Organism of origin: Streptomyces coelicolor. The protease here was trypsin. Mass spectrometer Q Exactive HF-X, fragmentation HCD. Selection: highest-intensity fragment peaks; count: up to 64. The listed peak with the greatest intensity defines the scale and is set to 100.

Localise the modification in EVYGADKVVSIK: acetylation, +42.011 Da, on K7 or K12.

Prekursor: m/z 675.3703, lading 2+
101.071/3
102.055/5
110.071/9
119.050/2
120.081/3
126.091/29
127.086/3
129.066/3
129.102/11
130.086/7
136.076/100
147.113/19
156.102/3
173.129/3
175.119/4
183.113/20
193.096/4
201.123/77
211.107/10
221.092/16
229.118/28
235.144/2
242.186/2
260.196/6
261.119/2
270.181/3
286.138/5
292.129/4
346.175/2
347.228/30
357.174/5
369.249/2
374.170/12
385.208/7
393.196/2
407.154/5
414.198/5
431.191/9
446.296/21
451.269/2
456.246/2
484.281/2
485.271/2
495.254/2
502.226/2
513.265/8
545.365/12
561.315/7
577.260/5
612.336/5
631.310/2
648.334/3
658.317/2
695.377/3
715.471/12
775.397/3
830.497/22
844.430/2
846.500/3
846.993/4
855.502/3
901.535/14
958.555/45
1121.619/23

K7 accounts for y1 at 147.113, y3 at 347.228 and y4 at 446.296, which K12 cannot do. It is on K7, making the peptide EVYGADK[+42.0106]VVSIK.

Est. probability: 99%
Interpreted peaks:
  101.071 int GA-CO
  102.055 a1
  126.091 imm K(ac)-NH3
  129.066 int GA
  129.102 y1-H2O
  130.086 y1-NH3
  136.076 imm Y
  147.113 y1
  193.096 int YG-CO
  201.123 a2
  211.107 b2-H2O
  221.092 int YG
  229.118 b2
  242.186 y2-H2O
  260.196 y2
  270.181 int K[+42.0106]V
  286.138 int DK[+42.0106]
  292.129 int YGA
  347.228 y3
  357.174 int ADK[+42.0106]
  369.249 int K[+42.0106]VV
  374.170 b3-H2O
  385.208 int DK[+42.0106]V
  407.154 int YGAD
  414.198 int GADK[+42.0106]
  431.191 b4-H2O
  446.296 y4
  451.269 y8²⁺
  456.246 int ADK[+42.0106]V
  502.226 b5-H2O
  545.365 y5
  561.315 y10²⁺
  715.471 y6
  830.497 y7
  901.535 y8
  958.555 y9
  1121.619 y10